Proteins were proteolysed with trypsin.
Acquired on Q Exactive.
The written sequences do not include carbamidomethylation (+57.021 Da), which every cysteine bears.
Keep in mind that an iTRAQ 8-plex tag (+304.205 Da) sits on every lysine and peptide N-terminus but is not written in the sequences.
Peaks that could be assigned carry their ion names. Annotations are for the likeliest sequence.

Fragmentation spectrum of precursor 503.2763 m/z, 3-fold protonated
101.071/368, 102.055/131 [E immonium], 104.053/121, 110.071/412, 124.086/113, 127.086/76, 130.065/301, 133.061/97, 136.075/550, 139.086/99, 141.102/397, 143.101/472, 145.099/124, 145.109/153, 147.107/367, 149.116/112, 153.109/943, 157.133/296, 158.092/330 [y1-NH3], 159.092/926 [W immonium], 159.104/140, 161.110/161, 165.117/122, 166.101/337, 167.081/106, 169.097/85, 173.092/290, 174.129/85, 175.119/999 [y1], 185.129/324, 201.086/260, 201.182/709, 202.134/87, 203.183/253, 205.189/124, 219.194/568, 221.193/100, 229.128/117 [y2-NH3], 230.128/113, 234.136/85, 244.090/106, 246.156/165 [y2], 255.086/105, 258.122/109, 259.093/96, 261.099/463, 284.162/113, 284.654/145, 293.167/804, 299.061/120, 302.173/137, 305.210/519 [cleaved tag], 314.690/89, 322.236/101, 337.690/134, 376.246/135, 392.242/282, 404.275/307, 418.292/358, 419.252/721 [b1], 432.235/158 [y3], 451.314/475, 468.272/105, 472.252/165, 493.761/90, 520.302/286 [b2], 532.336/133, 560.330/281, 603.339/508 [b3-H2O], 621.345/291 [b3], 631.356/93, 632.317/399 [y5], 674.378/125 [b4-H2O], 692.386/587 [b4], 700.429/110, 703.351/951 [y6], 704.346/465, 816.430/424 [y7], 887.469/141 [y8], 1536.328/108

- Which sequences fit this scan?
  NTTAIAEAWAR (0.99)

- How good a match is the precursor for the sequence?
  The theoretical value, m/z 503.2772, yields a relative error of -1.8 ppm.

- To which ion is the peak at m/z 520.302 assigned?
  m/z 520.302 is identified as b2, representing the first 2 residues (NT), charge 1+.